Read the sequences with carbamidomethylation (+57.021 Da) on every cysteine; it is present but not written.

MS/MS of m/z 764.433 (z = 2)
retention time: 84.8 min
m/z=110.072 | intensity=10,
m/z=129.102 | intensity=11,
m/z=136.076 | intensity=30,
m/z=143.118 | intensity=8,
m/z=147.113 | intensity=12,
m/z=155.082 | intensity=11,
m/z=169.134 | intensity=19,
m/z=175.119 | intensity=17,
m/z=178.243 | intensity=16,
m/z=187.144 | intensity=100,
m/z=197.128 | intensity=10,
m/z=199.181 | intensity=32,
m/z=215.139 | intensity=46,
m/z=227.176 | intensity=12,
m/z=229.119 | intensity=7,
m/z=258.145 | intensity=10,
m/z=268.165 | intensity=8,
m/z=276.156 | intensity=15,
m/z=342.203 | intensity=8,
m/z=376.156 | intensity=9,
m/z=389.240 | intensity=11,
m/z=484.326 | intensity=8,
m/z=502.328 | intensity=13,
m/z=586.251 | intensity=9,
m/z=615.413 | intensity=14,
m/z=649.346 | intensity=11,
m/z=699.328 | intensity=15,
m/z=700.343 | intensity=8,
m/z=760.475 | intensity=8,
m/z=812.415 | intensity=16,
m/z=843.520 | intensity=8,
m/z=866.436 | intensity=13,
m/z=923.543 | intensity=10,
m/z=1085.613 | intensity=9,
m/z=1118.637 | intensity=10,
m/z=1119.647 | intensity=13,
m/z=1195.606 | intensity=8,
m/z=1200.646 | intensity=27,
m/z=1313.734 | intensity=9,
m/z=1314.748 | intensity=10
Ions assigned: y1 +K at 147.113, y2 +E at 276.156, y3 +I at 389.240, y4 +L at 502.328, y5 +L at 615.413, y7 +EV at 843.520, y10 +GGQ at 1085.613, y11 +D at 1200.646, y12 +L at 1313.734, b2 +TL at 215.139, y1-H2O at 129.102, y2-H2O at 258.145, b2-H2O at 197.128, a2 at 187.144, int. LL-CO at 199.181, int. LL at 227.176, int. LD at 229.119, int. LLD at 342.203, y12 isotope at 1314.748
Putative IDs: {"TLLDGGQEVLLIEK": "99%"}
Modified residues: none
Elemental formula: C68H118N16O23
Matched intensity: 58%
Cleavages seen: 9 of 13
Precursor neutral mass: 1526.851 Da
Stretches of unproven order: T1-L2, G5-Q7, E8-V9

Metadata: The sample under study is from Moorella thermoacetica ATCC 39073. Conditions of this sample: strain: ATCC 39073. Digestion protease: trypsin. The fragmentation method was HCD, and the measurements were made on Orbitrap Fusion Lumos.